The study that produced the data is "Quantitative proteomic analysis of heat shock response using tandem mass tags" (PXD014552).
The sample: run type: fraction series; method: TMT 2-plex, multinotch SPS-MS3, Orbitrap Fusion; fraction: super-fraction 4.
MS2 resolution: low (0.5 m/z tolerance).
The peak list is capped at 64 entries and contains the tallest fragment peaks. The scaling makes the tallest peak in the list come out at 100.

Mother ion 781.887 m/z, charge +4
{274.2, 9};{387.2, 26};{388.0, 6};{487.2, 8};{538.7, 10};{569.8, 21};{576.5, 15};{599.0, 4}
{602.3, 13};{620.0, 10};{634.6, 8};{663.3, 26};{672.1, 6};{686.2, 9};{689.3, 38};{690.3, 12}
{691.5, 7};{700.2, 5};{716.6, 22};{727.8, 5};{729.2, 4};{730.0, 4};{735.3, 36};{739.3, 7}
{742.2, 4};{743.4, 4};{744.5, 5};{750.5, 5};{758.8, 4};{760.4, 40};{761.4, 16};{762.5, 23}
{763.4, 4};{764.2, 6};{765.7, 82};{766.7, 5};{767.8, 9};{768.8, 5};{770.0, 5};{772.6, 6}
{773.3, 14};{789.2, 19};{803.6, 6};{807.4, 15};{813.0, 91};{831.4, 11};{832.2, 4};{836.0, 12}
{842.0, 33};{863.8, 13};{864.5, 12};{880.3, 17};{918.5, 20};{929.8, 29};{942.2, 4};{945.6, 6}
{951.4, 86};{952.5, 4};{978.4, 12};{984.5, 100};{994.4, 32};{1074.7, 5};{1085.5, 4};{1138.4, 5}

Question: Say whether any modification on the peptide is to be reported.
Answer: Yes, it has a TMT 6/10/11-plex tag on the N-terminus, a TMT 6/10/11-plex tag on K2, carbamidomethylation on C15 and oxidation on M16.

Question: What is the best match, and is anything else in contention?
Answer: (+229.16)-AK(+229.16)DPHAYISGDIMEC(+57.02)M(+15.99)AASDNVVR
Certainty: confident, 99%
Next best: nothing close

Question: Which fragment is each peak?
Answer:
984.5	b23^3
813.0	b18^3
951.4	b22^3
765.7	b16^3
760.4	y7
689.3	y6
842.0	b19^3 or y15^2
994.4	b14^2
929.8	b13^2
663.3	b14^3
387.2	b3^2
716.6	b15^3
569.8	y10^2
789.2	b17^3
880.3	b20^3
761.4	y7 iso1
576.5	b12^3
807.4	b11^2
773.3	b3
863.8	b12^2
602.3	y5
978.4	y9
690.3	y6 iso1
831.4	y8
620.0	b13^3
274.2	y2
487.2	y4
1138.4	y10
700.2	y12^2
832.2	y8 iso1
743.4	y7-17

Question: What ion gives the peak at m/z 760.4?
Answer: mz=760.4; ion=y7; description=the last 7 residues (ASDNVVR), charge 1+